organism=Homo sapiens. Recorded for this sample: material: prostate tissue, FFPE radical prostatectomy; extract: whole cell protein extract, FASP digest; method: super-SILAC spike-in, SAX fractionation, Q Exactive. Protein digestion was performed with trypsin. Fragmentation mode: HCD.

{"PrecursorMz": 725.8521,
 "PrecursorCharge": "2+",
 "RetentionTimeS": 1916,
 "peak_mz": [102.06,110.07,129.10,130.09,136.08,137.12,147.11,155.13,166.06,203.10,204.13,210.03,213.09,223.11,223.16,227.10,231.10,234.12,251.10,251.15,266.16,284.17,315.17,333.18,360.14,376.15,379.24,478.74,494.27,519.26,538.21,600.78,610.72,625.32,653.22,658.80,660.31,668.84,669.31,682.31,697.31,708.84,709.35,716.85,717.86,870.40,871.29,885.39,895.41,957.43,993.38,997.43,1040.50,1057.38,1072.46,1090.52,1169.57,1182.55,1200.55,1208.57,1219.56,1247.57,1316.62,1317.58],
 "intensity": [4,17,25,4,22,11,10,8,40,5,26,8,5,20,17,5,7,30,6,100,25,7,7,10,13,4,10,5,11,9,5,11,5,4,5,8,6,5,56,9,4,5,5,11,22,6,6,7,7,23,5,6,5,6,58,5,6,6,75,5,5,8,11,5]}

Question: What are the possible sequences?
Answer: IHKN(deam)SSTYWEGK
Estimated confidence: 0.99

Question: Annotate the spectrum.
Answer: 102.06 = Imm-E, 110.07 = Imm-H, 129.10 = y1-H2O+, 130.09 = y1-NH3+, 136.08 = Imm-Y, 147.11 = y1+, 204.13 = y2+, 223.16 = a2+, 251.15 = b2+, 266.16 = HK internal, 315.17 = y3-H2O+, 333.18 = y3+, 379.24 = b3+, 494.27 = b4+, 519.26 = y4+, 600.78 = y10++, 660.31 = y11-H2O++, 669.31 = y11++, 716.85 = precursor-H2O++, 870.40 = y7+, 957.43 = y8+, 1072.46 = y9+, 1182.55 = y10-H2O+, 1200.55 = y10+, 1247.57 = b10+

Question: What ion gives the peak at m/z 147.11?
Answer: The peak at m/z 147.11 belongs to y1+, i.e. the last residue (K), charge 1+.

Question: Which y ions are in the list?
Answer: y1, y2, y3, y4, y7, y8, y9, y10 and y11.